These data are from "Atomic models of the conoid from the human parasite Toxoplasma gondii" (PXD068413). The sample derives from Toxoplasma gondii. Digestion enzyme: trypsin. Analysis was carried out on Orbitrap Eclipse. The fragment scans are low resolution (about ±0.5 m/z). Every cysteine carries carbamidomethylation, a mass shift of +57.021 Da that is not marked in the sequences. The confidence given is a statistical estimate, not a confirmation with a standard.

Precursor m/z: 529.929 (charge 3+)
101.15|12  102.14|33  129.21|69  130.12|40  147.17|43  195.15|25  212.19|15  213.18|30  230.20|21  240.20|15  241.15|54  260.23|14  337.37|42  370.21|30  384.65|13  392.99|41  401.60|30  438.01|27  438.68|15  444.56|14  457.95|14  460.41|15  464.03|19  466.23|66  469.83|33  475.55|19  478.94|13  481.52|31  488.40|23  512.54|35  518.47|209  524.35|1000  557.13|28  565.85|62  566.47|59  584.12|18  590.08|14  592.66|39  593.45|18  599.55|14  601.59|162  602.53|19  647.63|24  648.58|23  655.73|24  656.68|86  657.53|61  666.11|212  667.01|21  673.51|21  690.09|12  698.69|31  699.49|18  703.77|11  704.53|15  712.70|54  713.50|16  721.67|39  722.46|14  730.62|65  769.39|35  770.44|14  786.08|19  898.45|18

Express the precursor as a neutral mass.
1586.765 Da, the result of (m/z minus 1.00728) times 3.

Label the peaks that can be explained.
- y1+, 147.17
- a2+, 230.20
- b2-NH3+, 241.15
- y6++, 337.37
- b3-NH3+, 370.21
- y4+, 488.40
- precursor-H2O+++, 524.35
- y10++, 565.85
- y11++, 601.59
- b12-NH3++ or y12-H2O++, 656.68
- y12++, 666.11
- y6+, 673.51
- y13++, 730.62

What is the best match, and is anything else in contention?
1. QEEAGRDEGKNNLK (confident)